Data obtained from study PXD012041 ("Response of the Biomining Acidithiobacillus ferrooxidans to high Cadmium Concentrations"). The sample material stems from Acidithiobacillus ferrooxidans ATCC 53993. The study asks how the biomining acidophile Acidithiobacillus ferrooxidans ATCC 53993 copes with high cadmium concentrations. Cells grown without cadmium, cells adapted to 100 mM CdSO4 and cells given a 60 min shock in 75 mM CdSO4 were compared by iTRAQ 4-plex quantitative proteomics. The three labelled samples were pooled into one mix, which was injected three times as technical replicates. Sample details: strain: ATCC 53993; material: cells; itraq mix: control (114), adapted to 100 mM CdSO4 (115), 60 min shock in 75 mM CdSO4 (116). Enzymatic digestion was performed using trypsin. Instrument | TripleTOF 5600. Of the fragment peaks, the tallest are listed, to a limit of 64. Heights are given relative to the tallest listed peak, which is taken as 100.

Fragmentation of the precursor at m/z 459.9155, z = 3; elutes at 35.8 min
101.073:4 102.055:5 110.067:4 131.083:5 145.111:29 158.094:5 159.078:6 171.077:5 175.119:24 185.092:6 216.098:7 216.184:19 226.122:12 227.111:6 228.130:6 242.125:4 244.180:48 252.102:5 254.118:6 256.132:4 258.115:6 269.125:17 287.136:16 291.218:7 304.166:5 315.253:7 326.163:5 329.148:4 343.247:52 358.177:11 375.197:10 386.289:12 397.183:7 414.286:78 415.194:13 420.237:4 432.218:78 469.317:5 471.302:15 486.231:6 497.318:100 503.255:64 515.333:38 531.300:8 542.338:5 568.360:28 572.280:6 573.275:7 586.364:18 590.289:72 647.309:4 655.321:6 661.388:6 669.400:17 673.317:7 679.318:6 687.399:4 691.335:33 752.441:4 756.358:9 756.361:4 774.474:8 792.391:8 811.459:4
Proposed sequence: (+144.10)-VVATATTSAGAER
How sure: firm
Also possible: none found
Modified residues: an iTRAQ 4-plex tag on the N-terminus | Monoisotopic mass: 1376.7381 Da | Mass error: -9.8 ppm | Matched intensity: 80% | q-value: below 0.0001 | Precursor neutral mass: 1376.725 Da
What each peak is:
b4-18	497.318
b3	414.286
y4	432.218
y6	590.289
y5	503.255
b2	343.247
b1	244.180
b4	515.333
y7	691.335
whole tag	145.111
b5-18	568.360
y1	175.119
a1	216.184
b5	586.364
b6-18	669.400
y2-17	287.136
y4-17	415.194
a3	386.289
y3-17	358.177
y3	375.197
y8	792.391
y7-18	673.317
a2	315.253
int SAG	216.098
int SA	159.078
y6-18	572.280
y5-17	486.231
int SA-28	131.083
y1-17	158.094
imm. E	102.055
y2	304.166
int AGAE	329.148